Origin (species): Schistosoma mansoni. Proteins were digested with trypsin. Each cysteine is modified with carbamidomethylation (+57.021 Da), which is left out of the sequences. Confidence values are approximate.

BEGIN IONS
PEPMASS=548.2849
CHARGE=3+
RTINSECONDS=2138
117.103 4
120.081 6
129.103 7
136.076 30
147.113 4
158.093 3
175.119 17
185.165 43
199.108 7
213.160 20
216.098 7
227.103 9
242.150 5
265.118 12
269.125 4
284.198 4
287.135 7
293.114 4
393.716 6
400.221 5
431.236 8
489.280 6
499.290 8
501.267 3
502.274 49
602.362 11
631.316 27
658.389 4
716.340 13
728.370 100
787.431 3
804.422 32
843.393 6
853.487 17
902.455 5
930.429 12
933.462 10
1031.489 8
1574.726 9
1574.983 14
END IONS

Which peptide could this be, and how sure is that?
VLASQITSDPEAQQR
Certainty: confident

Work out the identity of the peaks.
y1-17	158.09
y1	175.12
a2	185.17
int(PE-28)	199.11
b2	213.16
int(SQ)	216.10
int(PE)	227.10
int(QI)	242.15
int(ASQ-18)	269.13
b3	284.20
int(ASQ)	287.14
int(LASQ)	400.22
y3	431.24
b5	499.29
y4	502.27
y5	631.32
y6	728.37
y7	843.39
y8	930.43

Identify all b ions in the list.
b2, b3 and b5.

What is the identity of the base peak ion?
Peak at m/z 728.370, assigned y6: the last 6 residues (PEAQQR), charge 1+.